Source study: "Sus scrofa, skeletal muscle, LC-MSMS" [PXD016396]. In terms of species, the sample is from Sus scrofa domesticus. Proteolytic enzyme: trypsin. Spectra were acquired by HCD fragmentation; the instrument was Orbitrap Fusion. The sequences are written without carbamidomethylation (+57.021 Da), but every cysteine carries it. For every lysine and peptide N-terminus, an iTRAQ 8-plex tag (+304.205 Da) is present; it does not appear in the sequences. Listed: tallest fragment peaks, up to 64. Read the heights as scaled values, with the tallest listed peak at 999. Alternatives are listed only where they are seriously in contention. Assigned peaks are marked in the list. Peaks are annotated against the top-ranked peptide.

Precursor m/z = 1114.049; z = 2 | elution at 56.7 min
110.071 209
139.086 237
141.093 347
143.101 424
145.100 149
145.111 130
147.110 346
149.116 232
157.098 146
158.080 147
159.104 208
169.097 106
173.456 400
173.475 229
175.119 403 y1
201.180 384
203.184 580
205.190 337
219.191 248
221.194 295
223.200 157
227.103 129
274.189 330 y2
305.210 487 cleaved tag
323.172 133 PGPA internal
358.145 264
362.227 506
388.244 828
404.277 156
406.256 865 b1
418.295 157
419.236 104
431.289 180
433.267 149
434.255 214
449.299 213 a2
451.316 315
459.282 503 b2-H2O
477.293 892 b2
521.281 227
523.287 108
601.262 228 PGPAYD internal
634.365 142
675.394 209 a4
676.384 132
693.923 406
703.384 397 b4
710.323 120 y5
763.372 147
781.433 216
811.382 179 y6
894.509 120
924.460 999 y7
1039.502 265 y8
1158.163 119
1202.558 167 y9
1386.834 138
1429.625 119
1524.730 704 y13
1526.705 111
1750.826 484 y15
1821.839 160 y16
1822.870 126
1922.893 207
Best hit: TAPEPGPAYDLTFCEVR
Estimated probability: 0.99
Modified residues: only the fixed ones
Chemical formula: C92[13C]7H151N24[15N]O31S
Share of listed intensity explained: 42%
Backbone bonds with an ion: 10 of 16
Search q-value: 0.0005
Neutral mass: 2226.083 Da
Residues the ladder does not order: P3-E4, P5-A8, F13-E15